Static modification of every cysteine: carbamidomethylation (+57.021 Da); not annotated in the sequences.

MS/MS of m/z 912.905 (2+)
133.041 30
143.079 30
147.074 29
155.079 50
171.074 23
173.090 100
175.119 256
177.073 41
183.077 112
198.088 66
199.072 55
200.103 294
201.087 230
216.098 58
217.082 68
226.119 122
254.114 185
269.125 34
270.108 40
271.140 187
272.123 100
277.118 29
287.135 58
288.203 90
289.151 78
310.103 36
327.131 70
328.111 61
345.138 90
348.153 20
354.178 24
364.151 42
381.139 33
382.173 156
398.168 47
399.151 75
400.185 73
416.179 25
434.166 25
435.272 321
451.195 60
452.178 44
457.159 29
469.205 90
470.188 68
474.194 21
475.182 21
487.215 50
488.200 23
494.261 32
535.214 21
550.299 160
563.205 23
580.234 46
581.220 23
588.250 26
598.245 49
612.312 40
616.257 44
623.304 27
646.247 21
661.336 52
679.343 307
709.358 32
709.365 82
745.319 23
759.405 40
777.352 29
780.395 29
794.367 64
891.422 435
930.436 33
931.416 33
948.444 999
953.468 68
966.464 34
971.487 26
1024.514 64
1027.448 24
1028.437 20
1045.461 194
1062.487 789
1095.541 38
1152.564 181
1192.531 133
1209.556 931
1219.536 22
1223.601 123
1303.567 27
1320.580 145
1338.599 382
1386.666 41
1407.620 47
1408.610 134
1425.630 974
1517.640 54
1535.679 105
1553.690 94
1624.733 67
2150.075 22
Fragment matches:
175.119	y1
288.203	y2
435.272	y3
550.299	y4
679.343	y5
794.367	y6
891.422	y7
948.444	y8
1062.487	y9
1209.556	y10
1338.599	y11
1425.630	y12
1553.690	y13
777.352	y13^2
1624.733	y14
201.087	b2
272.123	b3
400.185	b4
487.215	b5
616.257	b6
661.336	y5-18
930.436	y8-18
931.416	y8-17
1045.461	y9-17
1192.531	y10-17
1320.580	y11-18
1407.620	y12-18
1408.610	y12-17
1535.679	y13-18
183.077	b2-18
254.114	b3-18
382.173	b4-18
469.205	b5-18
470.188	b5-17
598.245	b6-18
745.319	b7-18
173.090	a2
198.088	int. QS-18
199.072	int. SE-18
200.103	int. AQ
216.098	int. QS
217.082	int. SE
269.125	int. NGP
270.108	int. GPD
271.140	int. AAQ
277.118	int. EF
287.135	int. AQS
364.151	int. SEF
399.151	int. GPDE
416.179	int. AQSE
457.159	int. PDED
Ranked matches:
- EAAQSEFNGPDEDFLR	secure, 99%
Modifications: none | Theoretical neutral mass: 1823.7962 Da | Matched intensity: 81% | Cleavages seen: 14 of 15 | From protein: Methoxymalonate biosynthesis protein (SRIMR7_12715, A0ABY3YZ74) | Observed mass: 1823.795 Da

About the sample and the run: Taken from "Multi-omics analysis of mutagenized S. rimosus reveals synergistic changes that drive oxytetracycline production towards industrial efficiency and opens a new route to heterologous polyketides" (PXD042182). Biological source: Streptomyces rimosus subsp. rimosus. Sample details: material: cells. Cleaved with trypsin. These spectra were measured on Q Exactive HF. Peaks come from MaxQuant's processed lists, in which most multiply charged fragments are given as 1+.